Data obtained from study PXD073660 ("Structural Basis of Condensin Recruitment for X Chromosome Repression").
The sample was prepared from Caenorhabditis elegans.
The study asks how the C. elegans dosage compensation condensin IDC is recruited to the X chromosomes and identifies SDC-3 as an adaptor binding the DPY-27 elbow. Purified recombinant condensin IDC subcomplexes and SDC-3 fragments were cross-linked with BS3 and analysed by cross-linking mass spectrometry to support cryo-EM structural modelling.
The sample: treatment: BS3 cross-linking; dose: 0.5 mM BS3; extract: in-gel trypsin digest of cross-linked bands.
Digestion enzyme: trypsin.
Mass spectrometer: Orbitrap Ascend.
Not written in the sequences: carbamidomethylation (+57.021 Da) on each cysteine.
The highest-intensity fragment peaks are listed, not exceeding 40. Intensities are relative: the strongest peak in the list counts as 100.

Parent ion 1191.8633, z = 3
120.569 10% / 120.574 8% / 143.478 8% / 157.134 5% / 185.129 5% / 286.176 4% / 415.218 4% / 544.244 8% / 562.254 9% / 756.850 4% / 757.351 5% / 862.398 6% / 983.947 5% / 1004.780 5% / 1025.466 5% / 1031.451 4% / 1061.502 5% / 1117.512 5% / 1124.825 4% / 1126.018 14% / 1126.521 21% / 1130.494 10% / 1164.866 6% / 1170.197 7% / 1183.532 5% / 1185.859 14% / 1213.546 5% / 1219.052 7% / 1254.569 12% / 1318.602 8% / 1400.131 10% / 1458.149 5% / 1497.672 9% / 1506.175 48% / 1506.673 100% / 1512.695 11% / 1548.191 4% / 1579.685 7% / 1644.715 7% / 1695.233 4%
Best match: ALTEM(ox)PDYQAADERPNNQPTTSTYGTANTENR picked at isotope +1
Probability: 70%
Alternatives: ALTEM(ox)PDYQ(deam)AADERPNNQPTTSTYGTANTENR (confidence 5%)
Either deamidation, or the instrument picked a heavier isotope.
Matched peaks, taking the likeliest candidate: 157.134 a2, 185.129 b2, 286.176 b3, 415.218 b4, 544.244 b5-H2O, 562.254 b5, 756.850 y14++, 757.351 y14++ M+1, 862.398 y8, 1025.466 y9, 1061.502 y19++, 1117.512 y20-NH3++, 1126.018 y20++, 1126.521 y10, 1170.197 prec-CH4SO+++, 1183.532 y21++, 1185.859 prec-NH3+++, 1213.546 y11, 1219.052 y22++, 1254.569 y23++, 1318.602 y24++, 1400.131 y25++, 1497.672 y27-NH3++, 1506.175 y27++, 1506.673 y27++ M+1, 1512.695 y14, 1579.685 y28++